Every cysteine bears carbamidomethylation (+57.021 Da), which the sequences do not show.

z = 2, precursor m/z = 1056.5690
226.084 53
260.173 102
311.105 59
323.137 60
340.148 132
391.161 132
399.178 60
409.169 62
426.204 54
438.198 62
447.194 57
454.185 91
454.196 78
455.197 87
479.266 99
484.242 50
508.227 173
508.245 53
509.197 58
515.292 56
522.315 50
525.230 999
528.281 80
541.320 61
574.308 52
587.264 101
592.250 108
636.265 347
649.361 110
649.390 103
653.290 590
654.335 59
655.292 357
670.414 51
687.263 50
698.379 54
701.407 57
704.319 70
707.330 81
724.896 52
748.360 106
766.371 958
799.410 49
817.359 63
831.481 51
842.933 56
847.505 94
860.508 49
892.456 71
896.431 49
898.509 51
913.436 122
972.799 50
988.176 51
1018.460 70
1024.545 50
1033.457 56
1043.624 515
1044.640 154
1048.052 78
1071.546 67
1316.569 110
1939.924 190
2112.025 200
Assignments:
525.230,b5
1043.624,y10
340.148,b3
649.361,y6
479.266,y4
847.505,y8
454.196,b4
522.315,y10^2
First choice: (pyro)-QVENAKLFGVPVVVAVNAFK
Match confidence: 90%
Modifications: cyclisation to pyroglutamate on the N-terminus
Chemical formula: C100H158N24O26
Calculated mass: 2111.1779 Da
Share of listed intensity explained: 25%
Cleavages seen: 7 of 19
Observed mass: 2111.123 Da
Stretches of unproven order: Q1-E3, K6-V10, P11-V12, A15-V16, N17-K20

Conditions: Recorded for this sample: extract: PBS wash with protease inhibitors. Enzyme: trypsin. Spectra from timsTOF Pro.